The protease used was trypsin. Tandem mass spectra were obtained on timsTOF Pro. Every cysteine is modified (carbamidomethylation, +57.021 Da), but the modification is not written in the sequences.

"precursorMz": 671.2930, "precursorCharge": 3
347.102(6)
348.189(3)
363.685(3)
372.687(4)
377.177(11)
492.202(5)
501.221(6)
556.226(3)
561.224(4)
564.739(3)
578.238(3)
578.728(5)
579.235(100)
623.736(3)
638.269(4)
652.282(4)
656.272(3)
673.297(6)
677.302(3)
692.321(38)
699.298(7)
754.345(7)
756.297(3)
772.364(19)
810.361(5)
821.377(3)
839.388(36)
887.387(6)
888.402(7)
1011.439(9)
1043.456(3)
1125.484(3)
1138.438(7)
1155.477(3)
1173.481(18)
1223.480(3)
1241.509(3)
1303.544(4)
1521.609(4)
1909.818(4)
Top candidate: CGEKPTVDNGDFISDSDR (confident)
Formula: C81H126N24O34S | Intensity explained: 78% | Bonds covered: 10 of 17 | Precursor neutral mass: 2010.857 Da
Peak identities:
ion	m/z
b3	347.10
internal-FIS	348.19
y3	377.18
y4	492.20
b9++	501.22
y5-H2O	561.22
b11-H2O++	578.24
b11-NH3++	578.73
y5	579.24
b6-NH3	656.27
b6	673.30
y6	692.32
b7	772.36
y7-H2O	821.38
y7	839.39
b8	887.39
y9	1011.44
y10	1125.48
b11-H2O	1155.48
b11	1173.48
y11-NH3	1223.48